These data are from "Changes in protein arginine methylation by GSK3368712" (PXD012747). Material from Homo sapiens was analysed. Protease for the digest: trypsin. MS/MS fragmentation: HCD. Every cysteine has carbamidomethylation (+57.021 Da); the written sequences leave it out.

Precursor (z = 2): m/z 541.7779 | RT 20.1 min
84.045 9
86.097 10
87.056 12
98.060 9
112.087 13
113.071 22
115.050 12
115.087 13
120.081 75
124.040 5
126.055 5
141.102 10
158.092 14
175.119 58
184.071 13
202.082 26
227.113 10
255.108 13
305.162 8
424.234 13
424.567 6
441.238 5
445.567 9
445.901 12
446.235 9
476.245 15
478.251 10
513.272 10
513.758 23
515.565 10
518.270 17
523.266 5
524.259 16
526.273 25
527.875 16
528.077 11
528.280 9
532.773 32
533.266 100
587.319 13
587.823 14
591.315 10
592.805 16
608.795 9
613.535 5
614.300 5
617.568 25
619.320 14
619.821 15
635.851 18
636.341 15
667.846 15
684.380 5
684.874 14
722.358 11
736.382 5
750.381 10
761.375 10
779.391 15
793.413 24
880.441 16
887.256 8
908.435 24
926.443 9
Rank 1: GGSAGGR[Methyl]GFFR
Assignment confidence: 99%
Close rivals: n/a
Mods: methylation on R7
Molecular formula: C47H71N17O13
Precursor mass error: -0.4 ppm
Ions assigned: 533.266 -> precursor-NH3++, 120.081 -> immonium F, 175.119 -> y1, 532.773 -> precursor-H2O++, 202.082 -> b3, 526.273 -> y4, 793.413 -> y7-NH3, 908.435 -> b10, 880.441 -> a10, 476.245 -> y9-NH3++, 158.092 -> y1-NH3, 255.108 -> b4-H2O, 112.087 -> immonium R-NH3, 184.071 -> b3-H2O, 115.050 -> b2, 87.056 -> a2, 761.375 -> b9, 513.272 -> y10++, 305.162 -> y2-NH3, 614.300 -> b8, 736.382 -> y6-NH3, 441.238 -> y8++